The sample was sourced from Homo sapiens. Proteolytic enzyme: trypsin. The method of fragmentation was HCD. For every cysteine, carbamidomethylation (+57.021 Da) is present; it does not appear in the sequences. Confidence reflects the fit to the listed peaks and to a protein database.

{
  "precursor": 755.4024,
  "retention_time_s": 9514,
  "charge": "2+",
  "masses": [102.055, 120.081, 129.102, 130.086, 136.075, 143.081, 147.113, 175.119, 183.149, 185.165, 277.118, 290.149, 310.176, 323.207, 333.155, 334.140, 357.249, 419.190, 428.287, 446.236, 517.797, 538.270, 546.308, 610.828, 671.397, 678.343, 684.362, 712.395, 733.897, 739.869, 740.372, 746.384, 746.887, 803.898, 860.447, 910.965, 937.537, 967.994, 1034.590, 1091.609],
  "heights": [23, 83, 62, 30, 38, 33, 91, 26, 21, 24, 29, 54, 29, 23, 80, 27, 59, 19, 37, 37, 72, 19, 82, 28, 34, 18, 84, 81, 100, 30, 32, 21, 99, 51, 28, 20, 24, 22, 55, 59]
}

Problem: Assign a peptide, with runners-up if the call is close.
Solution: [Carbamyl]-VFEGPPKPEEPLK
Reliability: almost certain, 99%
Lower-ranked matches: -

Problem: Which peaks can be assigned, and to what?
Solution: 102.055 = imm E, 120.081 = imm F, 129.102 = y(1)-H2O, 130.086 = y(1)-NH3, 143.081 = b(1), 147.113 = y(1), 277.118 = internal FE, 290.149 = b(2), 323.207 = internal PPK, 334.140 = internal FEG, 357.249 = y(3), 419.190 = b(3), 517.797 = y(9)^2, 546.308 = y(10)^2, 610.828 = y(11)^2, 678.343 = internal PPKPEE, 684.362 = y(12)^2, 746.887 = precursor-NH3^2, 937.537 = y(8), 1034.590 = y(9), 1091.609 = y(10)

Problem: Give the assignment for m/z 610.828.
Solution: m/z 610.828 represents y(11)^2, namely the last 11 residues (EGPPKPEEPLK), charge 2+.